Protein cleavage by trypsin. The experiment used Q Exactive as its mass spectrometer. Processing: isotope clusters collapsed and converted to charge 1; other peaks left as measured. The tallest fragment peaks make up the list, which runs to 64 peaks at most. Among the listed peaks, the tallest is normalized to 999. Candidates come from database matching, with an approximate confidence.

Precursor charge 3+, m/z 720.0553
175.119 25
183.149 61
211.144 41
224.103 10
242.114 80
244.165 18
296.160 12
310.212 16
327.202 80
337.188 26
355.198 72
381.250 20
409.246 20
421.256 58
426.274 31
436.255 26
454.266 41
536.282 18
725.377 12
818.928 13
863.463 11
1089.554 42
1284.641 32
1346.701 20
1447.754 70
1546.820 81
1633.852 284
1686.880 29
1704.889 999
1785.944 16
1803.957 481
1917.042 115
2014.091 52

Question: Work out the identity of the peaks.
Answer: y1 175.12; y3 421.26; y4 536.28; y7 863.46; y9 1089.55; y11 1346.70; y12 1447.75; y13 1546.82; y14 1633.85; y15 1704.89; y16 1803.96; y17 1917.04; y18 2014.09; b3 242.11; b4 355.20; b5 454.27; y15-H2O 1686.88; y16-H2O 1785.94; b3-H2O 224.10; b4-H2O 337.19; b5-H2O 436.26; a4 327.20; a5 426.27; int PL-CO 183.15; int PL 211.14; int PLV 310.21; int PLVA 381.25

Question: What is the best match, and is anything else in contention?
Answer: SGPLVASVTTRPEVVEDFVR (secure, 99%)

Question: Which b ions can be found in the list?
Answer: b3, b4 and b5.